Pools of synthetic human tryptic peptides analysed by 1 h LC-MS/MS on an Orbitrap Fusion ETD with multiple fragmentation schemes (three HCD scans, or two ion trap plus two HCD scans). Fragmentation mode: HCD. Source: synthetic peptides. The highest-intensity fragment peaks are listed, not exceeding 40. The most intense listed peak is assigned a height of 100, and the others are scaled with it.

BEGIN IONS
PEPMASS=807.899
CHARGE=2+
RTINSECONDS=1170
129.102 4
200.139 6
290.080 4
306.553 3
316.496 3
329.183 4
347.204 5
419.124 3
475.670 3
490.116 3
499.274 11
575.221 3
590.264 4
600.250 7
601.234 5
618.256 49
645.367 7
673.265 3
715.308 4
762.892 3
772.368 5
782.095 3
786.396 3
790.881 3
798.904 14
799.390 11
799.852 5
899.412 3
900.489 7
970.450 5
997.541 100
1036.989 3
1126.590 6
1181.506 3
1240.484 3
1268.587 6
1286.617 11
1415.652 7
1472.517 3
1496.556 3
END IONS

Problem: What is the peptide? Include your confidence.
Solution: AKEC(cam)EPPSAGAAVTAR - confident, 99%

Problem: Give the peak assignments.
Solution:
y11 997.541
b5 618.256
p-NH3(2+) 799.390
y11(2+) 499.274
y13 1286.617
y14 1415.652
b5-H2O 600.250
y7 645.367
y10 900.489
b2 200.139
b13 1268.587
y12 1126.590
b5-NH3 601.234
y3 347.204
a5 590.264
b3 329.183
b6 715.308
int EC(cam) 290.080
int EC(cam)E 419.124

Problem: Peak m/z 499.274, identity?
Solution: At m/z 499.274 the ion is y11(2+), which denotes the last 11 residues (PPSAGAAVTAR), charge 2+.